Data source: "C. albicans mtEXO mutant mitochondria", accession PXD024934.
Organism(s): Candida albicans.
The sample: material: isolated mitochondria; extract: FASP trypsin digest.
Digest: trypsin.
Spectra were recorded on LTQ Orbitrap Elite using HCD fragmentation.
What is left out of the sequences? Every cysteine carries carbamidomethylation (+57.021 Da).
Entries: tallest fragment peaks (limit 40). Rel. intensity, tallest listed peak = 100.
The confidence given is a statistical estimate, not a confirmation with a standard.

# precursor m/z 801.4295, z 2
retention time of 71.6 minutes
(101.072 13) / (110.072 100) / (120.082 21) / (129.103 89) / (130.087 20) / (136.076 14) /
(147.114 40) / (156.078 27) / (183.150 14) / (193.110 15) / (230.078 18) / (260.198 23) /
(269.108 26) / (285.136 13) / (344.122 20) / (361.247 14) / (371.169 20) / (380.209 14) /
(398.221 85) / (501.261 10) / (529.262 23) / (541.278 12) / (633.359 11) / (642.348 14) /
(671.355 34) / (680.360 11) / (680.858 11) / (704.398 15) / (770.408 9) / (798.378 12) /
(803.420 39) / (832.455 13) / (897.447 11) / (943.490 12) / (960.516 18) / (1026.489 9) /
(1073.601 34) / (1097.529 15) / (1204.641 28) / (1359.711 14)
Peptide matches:
1) LFHMLQQANSATLK | confident
Matched intensity: 71% | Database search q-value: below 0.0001 | Source protein: IPO4/5-like TPR repeats domain-containing protein (CAALFM_C105630CA, A0A1D8PDL7)
Annotation: 147.11 = y1, 260.20 = y2, 361.25 = y3, 633.36 = y6, 704.40 = y7, 832.46 = y8, 960.52 = y9, 1073.60 = y10, 1204.64 = y11, 671.36 = y12^2+, 398.22 = b3, 529.26 = b4, 642.35 = b5, 770.41 = b6, 129.10 = y1-H2O, 130.09 = y1-NH3, 943.49 = y9-NH3, 380.21 = b3-H2O, 269.11 = int. HM, 285.14 = int. FH, 101.07 = Imm-Q, 110.07 = Imm-H, 120.08 = Imm-F